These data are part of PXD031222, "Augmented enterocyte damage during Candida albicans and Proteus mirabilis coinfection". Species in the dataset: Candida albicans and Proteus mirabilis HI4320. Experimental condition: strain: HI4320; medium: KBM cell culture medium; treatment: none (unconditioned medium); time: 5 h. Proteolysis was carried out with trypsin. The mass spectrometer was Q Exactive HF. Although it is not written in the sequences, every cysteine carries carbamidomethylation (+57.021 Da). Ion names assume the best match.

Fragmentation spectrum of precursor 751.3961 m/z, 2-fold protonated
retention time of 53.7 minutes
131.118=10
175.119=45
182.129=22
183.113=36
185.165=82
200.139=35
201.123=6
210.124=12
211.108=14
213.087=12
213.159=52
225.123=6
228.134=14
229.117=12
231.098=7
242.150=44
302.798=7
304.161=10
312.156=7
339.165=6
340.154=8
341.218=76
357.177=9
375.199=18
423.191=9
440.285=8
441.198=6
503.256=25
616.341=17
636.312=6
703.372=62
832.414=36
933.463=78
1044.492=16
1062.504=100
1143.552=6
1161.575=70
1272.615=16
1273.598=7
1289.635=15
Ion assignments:
| m/z | ion |
|---|---|
| 175.119 | y1 |
| 183.113 | internal-SL-H2O |
| 185.165 | a2 |
| 200.139 | internal-QV-CO |
| 201.123 | internal-SL |
| 211.108 | internal-VE-H2O |
| 213.087 | internal-ET-H2O |
| 213.159 | b2 |
| 228.134 | internal-QV |
| 229.117 | internal-VE |
| 231.098 | internal-ET |
| 242.150 | internal-LQ |
| 304.161 | y2 |
| 339.165 | internal-QVE-H2O |
| 341.218 | b3 |
| 357.177 | internal-QVE |
| 375.199 | y3 |
| 440.285 | b4 |
| 503.256 | y4 |
| 616.341 | y5 |
| 636.312 | y11-H2O²⁺ |
| 703.372 | y6 |
| 832.414 | y7 |
| 933.463 | y8 |
| 1044.492 | y9-H2O |
| 1062.504 | y9 |
| 1143.552 | y10-H2O |
| 1161.575 | y10 |
| 1272.615 | y11-NH3 |
| 1289.635 | y11 |
Interpretation: VLQVETESLQAER (99%)
Modified residues: none; Formula: C63H108N18O24; Matched intensity: 91%; Bonds covered: 11 of 12; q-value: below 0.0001; Observed mass: 1500.778 Da